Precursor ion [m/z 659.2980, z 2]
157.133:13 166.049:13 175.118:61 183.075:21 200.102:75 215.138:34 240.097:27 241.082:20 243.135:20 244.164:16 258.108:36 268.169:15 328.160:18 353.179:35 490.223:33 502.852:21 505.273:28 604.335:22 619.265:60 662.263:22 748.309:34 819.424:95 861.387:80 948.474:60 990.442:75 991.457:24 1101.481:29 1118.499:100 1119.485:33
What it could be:
* AQQELEEAEDR (0.99)
Formula: C52H84N16O24; Calculated mass: 1316.5844 Da; Error: -2.3 ppm; Intensity explained: 55%; Bonds covered: 7 of 10; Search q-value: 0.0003
Explained peaks: y9 = 1118.499; y7 = 861.387; y8 = 990.442; b2 = 200.102; y1 = 175.118; y5 = 619.265; internal QE = 258.108; y6 = 748.309; y4 = 490.223; internal QE-H2O = 240.097; b2-NH3 = 183.075; b3 = 328.160
Probably mixed in: EIQEGSAVTATGR (2+), giving b2 = 243.135; y5 = 505.273; y6 = 604.335; y9 = 819.424; y10 = 948.474

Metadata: Field populations of the nitrogen-fixing cyanobacterium Trichodesmium were sampled over a diel cycle in the subtropical Atlantic to follow day-night oscillations of the proteome. Colonies were collected in biological triplicate at several time points, and the study asks how photosynthesis and nitrogen fixation can occur together during the day. Sample conditions: organism: Trichodesmium; material: colonies of mixed morphology; setting: open ocean surface, subtropical Atlantic; extract: SDS protein extract, tryptic digest. Digestion enzyme: trypsin. Spectrometer: Q Exactive HF.